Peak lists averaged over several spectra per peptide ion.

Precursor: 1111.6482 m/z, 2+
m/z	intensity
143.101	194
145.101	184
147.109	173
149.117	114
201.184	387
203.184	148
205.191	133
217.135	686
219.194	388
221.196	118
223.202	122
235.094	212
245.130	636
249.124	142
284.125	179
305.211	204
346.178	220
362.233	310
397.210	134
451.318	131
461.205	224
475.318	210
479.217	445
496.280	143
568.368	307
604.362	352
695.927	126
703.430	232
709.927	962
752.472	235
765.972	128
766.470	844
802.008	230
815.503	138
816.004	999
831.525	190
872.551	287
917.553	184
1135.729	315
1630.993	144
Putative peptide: (+304.21)-GIEVK(+304.21)PGEIVIPFTD
How sure: 0.99
Competing matches: none
Bond coverage: 10 of 14 | Protein match: Uncharacterized lipoprotein YceB (yceB, P0AB26) | Stretches of unproven order: P6-E8, P12-F13, T14-D15
Identified fragments:
  816.004 b10^2
  709.927 b8^2
  766.470 b9^2
  217.135 PF-28 internal
  245.130 PF internal
  479.217 y4
  604.362 b3
  1135.729 b5
  362.233 b1
  872.551 b11^2
  703.430 b4
  461.205 y4-18
  346.178 PFT internal
  235.094 y2
  475.318 b2
  305.211 intact tag
  284.125 PGE internal
  1630.993 b10
  496.280 PGEIV internal
  249.124 FT internal
  397.210 PGEI internal

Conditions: Source species: Escherichia coli. Tandem mass spectra were obtained by HCD.